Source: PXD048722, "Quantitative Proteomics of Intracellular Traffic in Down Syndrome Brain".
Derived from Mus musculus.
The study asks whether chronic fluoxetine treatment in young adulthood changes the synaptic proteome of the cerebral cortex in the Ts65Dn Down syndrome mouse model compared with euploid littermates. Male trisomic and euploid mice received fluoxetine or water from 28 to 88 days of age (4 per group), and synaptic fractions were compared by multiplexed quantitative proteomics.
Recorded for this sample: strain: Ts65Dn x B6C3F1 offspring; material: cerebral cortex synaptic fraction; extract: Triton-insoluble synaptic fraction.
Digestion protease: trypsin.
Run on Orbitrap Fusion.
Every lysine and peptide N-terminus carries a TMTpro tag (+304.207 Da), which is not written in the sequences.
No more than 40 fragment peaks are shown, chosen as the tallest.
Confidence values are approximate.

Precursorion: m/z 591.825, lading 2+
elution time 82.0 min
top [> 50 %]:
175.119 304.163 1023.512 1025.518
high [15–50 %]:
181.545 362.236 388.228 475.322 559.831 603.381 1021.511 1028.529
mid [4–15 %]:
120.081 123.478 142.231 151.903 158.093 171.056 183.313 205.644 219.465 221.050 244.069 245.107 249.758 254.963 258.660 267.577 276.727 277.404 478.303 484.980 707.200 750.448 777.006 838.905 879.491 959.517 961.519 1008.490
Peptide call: GLQFEER [98%]
Chemical formula: C46[13C]7H84N12[15N]2O16
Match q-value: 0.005
Protein: Transmembrane protein 132B (Tmem132b, F7BAB2)
Protein's organism: Mus musculus
Residues whose order the peaks leave open: none
Matched peaks: 120.08 -> F immonium, 158.09 -> y(1)-NH3, 175.12 -> y(1), 304.16 -> y(2), 362.24 -> b(1), 475.32 -> b(2), 603.38 -> b(3), 750.45 -> b(4), 879.49 -> b(5)